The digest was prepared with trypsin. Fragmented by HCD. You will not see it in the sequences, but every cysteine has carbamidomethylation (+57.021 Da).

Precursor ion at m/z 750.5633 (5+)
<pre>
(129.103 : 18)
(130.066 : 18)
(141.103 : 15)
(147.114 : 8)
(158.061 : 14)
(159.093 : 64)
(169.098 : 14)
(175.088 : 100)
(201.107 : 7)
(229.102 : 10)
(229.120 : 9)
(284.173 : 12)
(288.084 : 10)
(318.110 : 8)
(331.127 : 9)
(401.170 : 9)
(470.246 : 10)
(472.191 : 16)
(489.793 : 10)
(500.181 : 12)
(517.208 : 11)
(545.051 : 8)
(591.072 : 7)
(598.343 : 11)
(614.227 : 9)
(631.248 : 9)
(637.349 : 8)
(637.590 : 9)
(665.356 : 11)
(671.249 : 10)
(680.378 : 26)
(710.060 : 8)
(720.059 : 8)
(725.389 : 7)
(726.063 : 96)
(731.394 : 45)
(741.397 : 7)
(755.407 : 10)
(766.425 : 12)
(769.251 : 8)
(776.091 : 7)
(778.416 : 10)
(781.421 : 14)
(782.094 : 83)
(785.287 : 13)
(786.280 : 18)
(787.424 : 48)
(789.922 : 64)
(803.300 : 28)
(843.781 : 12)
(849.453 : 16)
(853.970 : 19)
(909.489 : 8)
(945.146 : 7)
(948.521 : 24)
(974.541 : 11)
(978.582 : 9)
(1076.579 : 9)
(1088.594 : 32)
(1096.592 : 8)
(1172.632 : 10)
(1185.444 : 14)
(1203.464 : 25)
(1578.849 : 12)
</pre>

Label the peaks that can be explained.
y1 (147.114), y2 (284.173), y6 (680.378), y9 (978.582), y9^2+ (489.793), y13^2+ (741.397), y14 (1578.849), y14^2+ (789.922), y15^2+ (853.970), y17^2+ (974.541), y19^2+ (1096.592), y19^3+ (731.394), y21^3+ (787.424), y22^3+ (849.453), y25^3+ (945.146), b3 (331.127), b4 (517.208), b5 (631.248), b7 (803.300), b11 (1203.464), y1-H2O (129.103), y10-NH3 (1076.579), y16-NH3^2+ (909.489), b4-NH3 (500.181), b5-NH3 (614.227), b6-NH3 (671.249), b7-H2O (785.287), b7-NH3 (786.280), b11-H2O (1185.444), int(PA-CO) (141.103), int(PA) (169.098), int(DL) (229.120), int(DGD) (288.084), int(GDLD) (401.170), immonium W (159.093)

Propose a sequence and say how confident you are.
QSDWNGDLDGDWPAPM[Oxidation]LQKPPYQDGLKPEGIHK (0.95)

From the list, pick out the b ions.
b3, b4, b5, b7 and b11.

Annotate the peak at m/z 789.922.
m/z 789.922, ion y14^2+, the last 14 residues (PPYQDGLKPEGIHK), charge 2+.

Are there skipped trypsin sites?
There are none.

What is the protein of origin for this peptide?
Calreticulin-3 (CALR3, Q96L12), residues 240 to 272.